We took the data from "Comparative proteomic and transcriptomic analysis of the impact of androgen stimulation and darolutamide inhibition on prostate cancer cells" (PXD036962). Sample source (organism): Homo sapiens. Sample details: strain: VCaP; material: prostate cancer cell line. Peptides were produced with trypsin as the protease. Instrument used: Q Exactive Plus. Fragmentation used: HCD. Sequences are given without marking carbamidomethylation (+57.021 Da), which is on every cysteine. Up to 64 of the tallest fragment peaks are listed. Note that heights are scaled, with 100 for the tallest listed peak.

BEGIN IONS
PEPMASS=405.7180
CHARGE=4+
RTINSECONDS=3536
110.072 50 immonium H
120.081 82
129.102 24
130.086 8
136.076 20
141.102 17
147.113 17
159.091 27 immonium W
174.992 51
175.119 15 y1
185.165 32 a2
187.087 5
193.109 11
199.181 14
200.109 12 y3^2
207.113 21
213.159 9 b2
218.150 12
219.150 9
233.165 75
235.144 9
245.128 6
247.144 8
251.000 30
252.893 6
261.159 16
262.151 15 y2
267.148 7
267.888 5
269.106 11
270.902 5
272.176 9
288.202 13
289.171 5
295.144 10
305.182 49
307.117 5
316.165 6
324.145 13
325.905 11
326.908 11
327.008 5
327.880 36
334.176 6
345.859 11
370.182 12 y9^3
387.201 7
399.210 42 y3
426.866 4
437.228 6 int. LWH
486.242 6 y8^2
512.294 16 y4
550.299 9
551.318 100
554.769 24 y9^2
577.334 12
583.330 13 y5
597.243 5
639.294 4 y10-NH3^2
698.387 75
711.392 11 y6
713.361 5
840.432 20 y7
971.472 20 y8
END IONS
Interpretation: VLLWHMEQAIHSR (99%)
Precursor mass error: +1.7 ppm
Share of listed intensity explained: 28%
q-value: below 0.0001
Protein's organism: Homo sapiens
Precursor neutral mass: 1618.843 Da
Residues the ladder does not order: V1-L2, L3-W4